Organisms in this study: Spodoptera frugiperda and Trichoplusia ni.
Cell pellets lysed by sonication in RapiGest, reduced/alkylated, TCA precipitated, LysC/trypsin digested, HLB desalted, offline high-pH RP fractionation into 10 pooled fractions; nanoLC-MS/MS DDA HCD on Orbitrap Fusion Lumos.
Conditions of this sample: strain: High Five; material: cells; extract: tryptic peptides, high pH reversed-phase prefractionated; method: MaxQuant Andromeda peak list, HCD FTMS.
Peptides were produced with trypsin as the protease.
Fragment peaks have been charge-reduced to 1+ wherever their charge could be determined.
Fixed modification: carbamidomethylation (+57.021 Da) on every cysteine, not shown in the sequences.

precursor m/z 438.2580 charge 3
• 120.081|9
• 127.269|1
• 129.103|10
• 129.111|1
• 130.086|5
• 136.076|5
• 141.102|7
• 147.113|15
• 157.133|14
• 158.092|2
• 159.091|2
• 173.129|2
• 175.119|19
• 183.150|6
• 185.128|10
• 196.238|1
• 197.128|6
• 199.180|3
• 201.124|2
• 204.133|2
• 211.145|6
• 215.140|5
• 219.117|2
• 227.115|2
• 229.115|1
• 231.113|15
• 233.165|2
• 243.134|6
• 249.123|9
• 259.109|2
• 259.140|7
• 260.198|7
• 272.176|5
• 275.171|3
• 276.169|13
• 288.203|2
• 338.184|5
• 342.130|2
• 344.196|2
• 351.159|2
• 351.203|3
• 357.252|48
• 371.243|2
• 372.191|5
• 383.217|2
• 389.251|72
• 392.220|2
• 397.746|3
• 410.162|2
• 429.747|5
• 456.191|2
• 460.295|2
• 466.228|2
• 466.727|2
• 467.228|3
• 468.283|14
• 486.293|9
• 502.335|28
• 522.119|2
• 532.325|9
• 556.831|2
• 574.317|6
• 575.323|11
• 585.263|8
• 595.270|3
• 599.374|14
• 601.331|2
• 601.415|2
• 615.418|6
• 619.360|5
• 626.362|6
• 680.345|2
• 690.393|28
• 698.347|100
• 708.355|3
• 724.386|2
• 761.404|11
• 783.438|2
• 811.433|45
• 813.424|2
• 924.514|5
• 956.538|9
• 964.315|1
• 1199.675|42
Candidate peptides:
#1 LSRPEDLILTR (prob. 99%)
PTMs: none
Chemical formula: C57H101N17O18
Calculated mass: 1311.7510 Da
Precursor error: +0.9 ppm
Peak labels:
175.119	y1
276.169	y2
389.251	y3
502.335	y4
615.418	y5
956.538	y8
556.831	y9++
1199.675	y10
201.124	b2
698.347	b6
811.433	b7
924.514	b8
158.092	y1-NH3
259.140	y2-NH3
371.243	y3-H2O
173.129	a2
783.438	a7
197.128	internal LT-H2O
215.140	internal LT
342.130	internal PED